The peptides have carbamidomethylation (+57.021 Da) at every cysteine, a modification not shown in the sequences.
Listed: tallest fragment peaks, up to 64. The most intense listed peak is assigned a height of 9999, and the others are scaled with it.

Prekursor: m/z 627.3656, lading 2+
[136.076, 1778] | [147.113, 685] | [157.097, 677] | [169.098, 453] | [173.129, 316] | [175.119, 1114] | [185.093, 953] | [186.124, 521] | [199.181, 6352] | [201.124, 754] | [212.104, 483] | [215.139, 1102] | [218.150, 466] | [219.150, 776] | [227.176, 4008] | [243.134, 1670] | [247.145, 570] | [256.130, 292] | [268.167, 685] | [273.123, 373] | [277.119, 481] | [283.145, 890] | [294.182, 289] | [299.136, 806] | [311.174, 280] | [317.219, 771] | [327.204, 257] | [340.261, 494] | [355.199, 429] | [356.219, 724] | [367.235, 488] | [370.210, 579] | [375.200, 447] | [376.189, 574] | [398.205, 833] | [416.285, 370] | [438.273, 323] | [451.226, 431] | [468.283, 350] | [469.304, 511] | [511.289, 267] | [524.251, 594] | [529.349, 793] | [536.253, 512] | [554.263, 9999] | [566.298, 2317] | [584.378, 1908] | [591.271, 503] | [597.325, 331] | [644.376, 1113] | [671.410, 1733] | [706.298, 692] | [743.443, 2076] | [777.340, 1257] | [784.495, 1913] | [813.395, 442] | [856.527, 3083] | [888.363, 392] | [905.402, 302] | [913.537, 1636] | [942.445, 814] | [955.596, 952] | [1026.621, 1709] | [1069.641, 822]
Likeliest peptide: SPNVLVDLIQR
Reliability: 99%
Elemental formula: C55H96N16O17
Calculated monoisotopic mass: 1252.7139 Da
Neutral mass: 1252.717 Da
Order taken from the database: S1-P2, L8-Q10
Peak labels: y1 +R at 175.119, y4 +LIQ at 529.349, y5 +D at 644.376, y6 +V at 743.443, y7 +L at 856.527, y8 +V at 955.596, y9 +N at 1069.641, b2 +SP at 185.093, b3 +N at 299.136, b4 +V at 398.205, b5 +L at 511.289, a2 at 157.097, a4 at 370.210
Another precursor seems to contribute: LILELSPAVVAK (2+, m/z 626.90): y1 at 147.113, y2 at 218.150, b2 at 227.176, y3 at 317.219, b3 at 340.261, y4 at 416.285, b4 at 469.304, y6 at 584.378, y7 at 671.410, y8 at 784.495, y9 at 913.537, y10 at 1026.621

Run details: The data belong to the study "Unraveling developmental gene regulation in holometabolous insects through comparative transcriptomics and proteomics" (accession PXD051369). This one is from Bombyx mori. Sample conditions: material: whole animal; time: pupa, day 3 post-pupation; stage: pupa. Proteolysis was carried out with trypsin. Fragmentation was carried out by HCD, with Orbitrap Exploris 480 as the instrument.